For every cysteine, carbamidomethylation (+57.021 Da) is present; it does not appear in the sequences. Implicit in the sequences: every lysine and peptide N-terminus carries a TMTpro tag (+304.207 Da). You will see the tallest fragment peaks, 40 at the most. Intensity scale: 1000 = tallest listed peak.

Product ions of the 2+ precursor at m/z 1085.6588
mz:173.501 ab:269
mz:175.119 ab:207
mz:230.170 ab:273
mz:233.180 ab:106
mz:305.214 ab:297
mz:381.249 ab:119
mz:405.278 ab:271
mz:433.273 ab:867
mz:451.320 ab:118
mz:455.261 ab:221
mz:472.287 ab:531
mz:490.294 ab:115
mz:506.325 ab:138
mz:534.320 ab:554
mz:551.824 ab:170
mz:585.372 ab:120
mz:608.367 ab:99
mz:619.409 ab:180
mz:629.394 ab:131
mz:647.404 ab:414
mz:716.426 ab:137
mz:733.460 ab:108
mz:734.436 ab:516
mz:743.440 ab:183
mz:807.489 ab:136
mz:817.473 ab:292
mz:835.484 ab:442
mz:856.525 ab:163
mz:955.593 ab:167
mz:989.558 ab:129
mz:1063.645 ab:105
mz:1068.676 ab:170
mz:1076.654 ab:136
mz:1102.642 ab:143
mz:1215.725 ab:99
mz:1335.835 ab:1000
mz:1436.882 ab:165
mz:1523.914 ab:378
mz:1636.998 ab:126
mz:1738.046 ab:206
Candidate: QTLSTPGIIVLGTIPISR
Match confidence: secure
Competing matches: none
Precursor error: -1.2 ppm | Intensity explained: 86% | Cleavages seen: 13 of 17 | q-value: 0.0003 | Precursor neutral mass: 2169.303 Da | Order not fixed by the main ion series: P6-G7, G12-T13, P15-S17
Annotation:
ion	m/z
y13	1335.835
b1	433.273
b2	534.320
y4	472.287
b4	734.436
b5	835.484
b3	647.404
y15	1523.914
cleaved tag	305.214
b5-H2O	817.473
a1	405.278
y4-NH3	455.261
y1	175.119
y17	1738.046
y7	743.440
a3	619.409
y10	1068.676
y9	955.593
y14	1436.882
y8	856.525
b8	1102.642
a2	506.325
b4-H2O	716.426
a5	807.489
parent-H2O^2+	1076.654
b3-H2O	629.394
b7	989.558
y16	1636.998
y5	585.372
int(PGII)	381.249
b9	1215.725

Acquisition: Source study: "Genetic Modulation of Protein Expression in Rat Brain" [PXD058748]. Sample species: Rattus norvegicus. The sample: material: whole brain. Proteins were cut into peptides with trypsin. Spectra from Orbitrap Fusion, fragmentation method HCD.